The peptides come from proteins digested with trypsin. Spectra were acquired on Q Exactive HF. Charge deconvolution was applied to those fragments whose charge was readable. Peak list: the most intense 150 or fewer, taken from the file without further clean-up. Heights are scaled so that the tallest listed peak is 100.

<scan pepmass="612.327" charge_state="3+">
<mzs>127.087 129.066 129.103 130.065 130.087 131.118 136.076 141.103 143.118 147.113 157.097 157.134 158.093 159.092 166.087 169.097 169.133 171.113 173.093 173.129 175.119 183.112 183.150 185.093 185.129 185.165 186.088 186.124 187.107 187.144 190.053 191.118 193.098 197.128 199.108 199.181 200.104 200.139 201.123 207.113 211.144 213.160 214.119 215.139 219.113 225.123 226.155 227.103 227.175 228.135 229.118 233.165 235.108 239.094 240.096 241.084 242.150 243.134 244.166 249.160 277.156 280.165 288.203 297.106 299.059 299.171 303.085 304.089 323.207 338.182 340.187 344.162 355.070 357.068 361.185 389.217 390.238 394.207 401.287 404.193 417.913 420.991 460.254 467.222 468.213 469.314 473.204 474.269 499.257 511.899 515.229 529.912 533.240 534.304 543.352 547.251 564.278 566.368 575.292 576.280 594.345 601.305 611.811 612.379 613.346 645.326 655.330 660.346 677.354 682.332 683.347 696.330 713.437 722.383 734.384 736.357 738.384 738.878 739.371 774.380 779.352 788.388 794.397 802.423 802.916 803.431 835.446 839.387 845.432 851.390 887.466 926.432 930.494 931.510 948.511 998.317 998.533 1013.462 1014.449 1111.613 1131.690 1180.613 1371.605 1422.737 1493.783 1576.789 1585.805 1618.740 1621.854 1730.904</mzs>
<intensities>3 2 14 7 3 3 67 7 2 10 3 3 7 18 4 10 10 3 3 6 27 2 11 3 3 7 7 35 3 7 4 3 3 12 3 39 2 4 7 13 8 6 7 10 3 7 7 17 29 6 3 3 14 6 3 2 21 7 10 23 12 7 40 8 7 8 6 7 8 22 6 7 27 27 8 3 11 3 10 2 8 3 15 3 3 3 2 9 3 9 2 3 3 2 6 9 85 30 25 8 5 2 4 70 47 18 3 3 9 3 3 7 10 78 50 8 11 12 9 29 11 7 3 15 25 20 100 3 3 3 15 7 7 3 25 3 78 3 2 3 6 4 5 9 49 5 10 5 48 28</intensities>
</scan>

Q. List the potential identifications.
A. {"IQFAGQELLTGLPEYR": "99%"}

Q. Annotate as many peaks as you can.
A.
y7 835.446
y4 564.278
immonium Y 136.076
y6 734.384
b7 774.380
y1 175.119
y8 948.511
y2 338.182
b2 242.150
b6 645.326
b4 460.254
b8 887.466
y5 677.354
y4-NH3 547.251
b2-NH3 225.123
y1-NH3 158.093
y8-H2O 930.494
internal LPE 340.187
y14-NH3 1576.789
b3 389.217
y3 467.222
y5-NH3 660.346
internal QFAG 404.193

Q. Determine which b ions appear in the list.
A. b2, b3, b4, b6, b7 and b8.